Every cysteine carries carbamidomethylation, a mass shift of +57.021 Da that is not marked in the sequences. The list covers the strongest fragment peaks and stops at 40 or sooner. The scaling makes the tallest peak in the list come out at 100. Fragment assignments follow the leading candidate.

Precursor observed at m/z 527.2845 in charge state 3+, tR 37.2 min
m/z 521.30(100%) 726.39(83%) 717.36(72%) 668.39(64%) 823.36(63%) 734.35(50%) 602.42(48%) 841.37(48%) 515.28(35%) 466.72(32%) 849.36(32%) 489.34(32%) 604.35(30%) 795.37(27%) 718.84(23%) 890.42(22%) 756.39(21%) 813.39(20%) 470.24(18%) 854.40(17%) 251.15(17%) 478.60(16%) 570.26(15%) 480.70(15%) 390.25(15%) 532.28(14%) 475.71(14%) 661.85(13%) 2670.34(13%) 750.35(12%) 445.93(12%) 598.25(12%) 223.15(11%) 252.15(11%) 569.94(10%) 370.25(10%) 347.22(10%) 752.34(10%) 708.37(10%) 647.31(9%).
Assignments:
| m/z | ion |
|---|---|
| 370.25 | y(6)++ |
| 445.93 | y(12)+++ |
| 489.34 | y(4) |
| 598.25 | b(5)-H2O |
| 602.42 | y(5) |
| 668.39 | y(12)++ |
| 708.37 | b(13)-H2O++ |
| 752.34 | b(7)-H2O |
| 823.36 | b(8)-H2O |
| 841.37 | b(8) |
First choice: EDSQRPGAHLTVK[Methyl]K (0.35)

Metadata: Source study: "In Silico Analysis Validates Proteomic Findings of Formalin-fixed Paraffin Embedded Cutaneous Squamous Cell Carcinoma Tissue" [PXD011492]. In terms of species, the sample is from Homo sapiens. Experimental condition: material: skin tissue, formalin-fixed paraffin-embedded, laser-capture microdissected; clinical group: cutaneous squamous cell carcinoma tumor. The proteins underwent trypsin digestion. Tandem mass spectra were obtained on LTQ Orbitrap.